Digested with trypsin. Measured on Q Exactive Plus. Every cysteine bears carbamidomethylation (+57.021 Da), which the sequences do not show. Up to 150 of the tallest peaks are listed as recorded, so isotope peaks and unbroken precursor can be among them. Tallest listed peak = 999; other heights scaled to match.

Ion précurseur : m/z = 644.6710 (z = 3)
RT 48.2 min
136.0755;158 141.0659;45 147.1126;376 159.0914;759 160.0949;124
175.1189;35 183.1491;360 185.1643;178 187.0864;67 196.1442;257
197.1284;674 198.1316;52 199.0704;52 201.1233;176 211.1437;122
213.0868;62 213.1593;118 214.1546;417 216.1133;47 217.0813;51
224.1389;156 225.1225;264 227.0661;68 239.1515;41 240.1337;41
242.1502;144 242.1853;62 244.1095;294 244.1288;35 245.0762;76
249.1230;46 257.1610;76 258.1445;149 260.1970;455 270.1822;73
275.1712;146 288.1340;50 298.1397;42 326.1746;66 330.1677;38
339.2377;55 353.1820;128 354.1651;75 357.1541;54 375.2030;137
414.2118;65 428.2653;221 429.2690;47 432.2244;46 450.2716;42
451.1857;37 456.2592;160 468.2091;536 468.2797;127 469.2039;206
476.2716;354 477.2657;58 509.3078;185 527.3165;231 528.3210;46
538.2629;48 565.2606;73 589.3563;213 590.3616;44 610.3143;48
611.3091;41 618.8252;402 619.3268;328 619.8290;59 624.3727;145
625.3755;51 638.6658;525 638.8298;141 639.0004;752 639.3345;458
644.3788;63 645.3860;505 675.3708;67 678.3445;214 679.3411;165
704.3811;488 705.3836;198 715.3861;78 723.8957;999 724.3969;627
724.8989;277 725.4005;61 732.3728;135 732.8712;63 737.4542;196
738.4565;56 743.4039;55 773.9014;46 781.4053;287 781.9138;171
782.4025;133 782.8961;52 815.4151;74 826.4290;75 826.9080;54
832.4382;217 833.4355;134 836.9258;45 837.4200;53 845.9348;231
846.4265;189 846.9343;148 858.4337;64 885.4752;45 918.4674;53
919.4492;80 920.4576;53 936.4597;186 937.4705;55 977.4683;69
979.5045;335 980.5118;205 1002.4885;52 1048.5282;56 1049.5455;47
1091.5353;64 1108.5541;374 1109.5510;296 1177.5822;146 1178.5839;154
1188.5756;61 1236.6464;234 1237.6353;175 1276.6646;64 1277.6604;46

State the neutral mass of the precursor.
The expression (m/z − 1.00728) × 3 evaluates to 1930.991 Da.

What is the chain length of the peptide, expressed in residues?
Number of residues: 16.

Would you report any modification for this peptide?
Negative.

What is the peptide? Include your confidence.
{"QLEDPIKEFQDISELK": "99%"}

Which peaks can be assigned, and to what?
147.1126: y1+
260.1970: y2+
476.2716: y4+
589.3563: y5+
704.3811: y6+
832.4382: y7+
979.5045: y8+
1108.5541: y9+
1236.6464: y10+
618.8252: y10++
675.3708: y11++
723.8957: y12++
781.4053: y13++
845.9348: y14++
242.1502: b2+
242.1853: y2-H2O+
815.4151: y7-NH3+
1091.5353: y9-NH3+
610.3143: y10-NH3++
715.3861: y12-NH3++
836.9258: y14-H2O++
837.4200: y14-NH3++
224.1389: b2-H2O+
225.1225: b2-NH3+
353.1820: b3-H2O+
354.1651: b3-NH3+
468.2091: b4-H2O+
565.2606: b5-H2O+
678.3445: b6-H2O+
936.4597: b8-NH3+
214.1546: a2+
638.6658: prec-H2O+++
639.0004: prec-NH3+++
183.1491: internal-PI-CO
199.0704: internal-SE-H2O
201.1233: internal-IS
211.1437: internal-PI
213.0868: internal-DP
217.0813: internal-SE
227.0661: internal-ED-H2O
240.1337: internal-KE-H2O
245.0762: internal-ED
258.1445: internal-KE
330.1677: internal-ISE
339.2377: internal-PIK
468.2797: internal-PIKE
743.4039: internal-PIKEFQ
590.3616: y5+ M+1
619.3268: y10++ M+1
619.8290: y10++ M+2
639.3345: prec-NH3+++ M+1
705.3836: y6+ M+1
724.3969: y12++ M+1
724.8989: y12++ M+2
725.4005: y12++ M+3
781.9138: y13++ M+1
833.4355: y7+ M+1
937.4705: b8-NH3+ M+1
980.5118: y8+ M+1
1109.5510: y9+ M+1

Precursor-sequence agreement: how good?
A theoretical m/z of 644.6702 puts the error at +1.2 ppm.

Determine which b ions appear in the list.
b2.